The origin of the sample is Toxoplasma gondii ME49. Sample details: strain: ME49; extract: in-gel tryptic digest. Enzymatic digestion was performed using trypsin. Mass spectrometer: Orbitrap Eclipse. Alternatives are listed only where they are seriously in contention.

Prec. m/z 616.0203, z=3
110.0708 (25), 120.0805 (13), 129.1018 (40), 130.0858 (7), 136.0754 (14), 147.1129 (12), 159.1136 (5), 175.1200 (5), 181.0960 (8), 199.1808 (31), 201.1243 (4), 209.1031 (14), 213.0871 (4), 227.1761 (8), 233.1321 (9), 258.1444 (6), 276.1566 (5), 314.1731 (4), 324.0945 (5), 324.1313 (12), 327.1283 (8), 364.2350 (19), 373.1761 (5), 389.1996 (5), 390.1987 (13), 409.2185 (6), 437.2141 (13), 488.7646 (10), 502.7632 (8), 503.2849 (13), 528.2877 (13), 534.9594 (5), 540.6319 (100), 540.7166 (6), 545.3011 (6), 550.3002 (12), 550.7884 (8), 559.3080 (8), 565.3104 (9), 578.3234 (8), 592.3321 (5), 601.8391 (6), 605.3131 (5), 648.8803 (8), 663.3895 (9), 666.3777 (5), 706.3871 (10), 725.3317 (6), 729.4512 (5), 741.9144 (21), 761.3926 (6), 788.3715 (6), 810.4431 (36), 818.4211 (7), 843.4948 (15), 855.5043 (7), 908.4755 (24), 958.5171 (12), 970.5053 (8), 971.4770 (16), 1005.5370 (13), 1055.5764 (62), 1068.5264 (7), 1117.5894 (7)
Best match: IIHADLKPDNILLNEK - almost certain, 99%
Calculated mass: 1845.0360 Da
Bond coverage: 14 of 15
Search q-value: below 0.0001
From protein: non-specific serine/threonine protein kinase (TGME49_313180, S8GC60)
Position in protein: 691-706
Organism: Toxoplasma gondii
Measured neutral mass: 1845.039 Da
Stretches of unproven order: none
Ion assignments:
110.0708 imm(H)
129.1018 y1-H2O
130.0858 y1-NH3
147.1129 y1
199.1808 a2
209.1031 int(HA)
213.0871 int(PD)
227.1761 b2
258.1444 y2-H2O
276.1566 y2
324.1313 int(HAD)
327.1283 int(PDN)
364.2350 b3
373.1761 y3-NH3
390.1987 y3
437.2141 int(IHAD)
503.2849 y4
528.2877 y9++
540.6319 y14+++
550.3002 b5
550.7884 b10-NH3++
559.3080 b10++
578.3234 y15+++
592.3321 y10++
648.8803 y11++
663.3895 b6
706.3871 y12++
729.4512 y6
741.9144 y13++
810.4431 y14++
843.4948 y7
958.5171 y8
1055.5764 y9
1117.5894 b10